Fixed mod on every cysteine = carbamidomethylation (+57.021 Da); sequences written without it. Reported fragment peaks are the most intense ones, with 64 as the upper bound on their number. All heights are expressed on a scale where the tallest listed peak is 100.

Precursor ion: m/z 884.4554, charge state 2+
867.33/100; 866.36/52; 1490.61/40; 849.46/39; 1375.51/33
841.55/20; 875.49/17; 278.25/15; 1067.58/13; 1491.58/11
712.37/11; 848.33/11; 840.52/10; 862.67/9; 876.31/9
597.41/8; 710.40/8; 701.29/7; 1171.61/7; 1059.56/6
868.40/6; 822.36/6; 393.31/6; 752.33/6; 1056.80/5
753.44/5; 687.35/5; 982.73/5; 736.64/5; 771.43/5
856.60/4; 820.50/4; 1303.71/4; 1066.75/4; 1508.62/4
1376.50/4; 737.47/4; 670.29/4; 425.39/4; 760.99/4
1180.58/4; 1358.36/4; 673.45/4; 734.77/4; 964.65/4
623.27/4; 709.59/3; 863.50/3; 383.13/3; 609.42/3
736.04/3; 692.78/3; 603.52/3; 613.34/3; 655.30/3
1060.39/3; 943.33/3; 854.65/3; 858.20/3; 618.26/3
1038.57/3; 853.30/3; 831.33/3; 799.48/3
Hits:
* TMLELINQLDGFDPR[+6.0201] (prob. 99%)
Modified residues: a heavy SILAC label on R15
Chemical formula: C71[13C]6H124N20O25S
Share of listed intensity explained: 32%
Bonds covered: 7 of 14
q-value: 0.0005
Protein match: 26S proteasome regulatory subunit 7 (Psmc2, P46471)
Protein's organism: Mus musculus
Residues whose order the peaks leave open: T1-L5, N7-Q8, G11-F12, P14-R15
Marked peaks: y2 at 278.25; y3 at 393.31; y5 at 597.41; a6 at 673.45; b6 at 701.29; y6 at 712.37; prec-H2O^2 at 875.49; b8 at 943.33; b9-H2O at 1038.57; b9 at 1056.80; y9 at 1067.58; b10 at 1171.61; y10 at 1180.58; b12 at 1375.51; b12+i at 1376.50; b13 at 1490.61; b13+i at 1491.58

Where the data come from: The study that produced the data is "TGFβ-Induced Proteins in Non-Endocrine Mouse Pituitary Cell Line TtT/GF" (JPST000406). The sample under study is from Mus musculus. Conditions of this sample: strain: TtT/GF; material: cultured cells; silac mix: vehicle (light) and SB431542 TGFβ receptor I inhibitor (heavy); fraction: fraction 2. The protein sample was treated with trypsin for digestion. These spectra were measured on LTQ Orbitrap. MS2 resolution: low (0.5 m/z tolerance).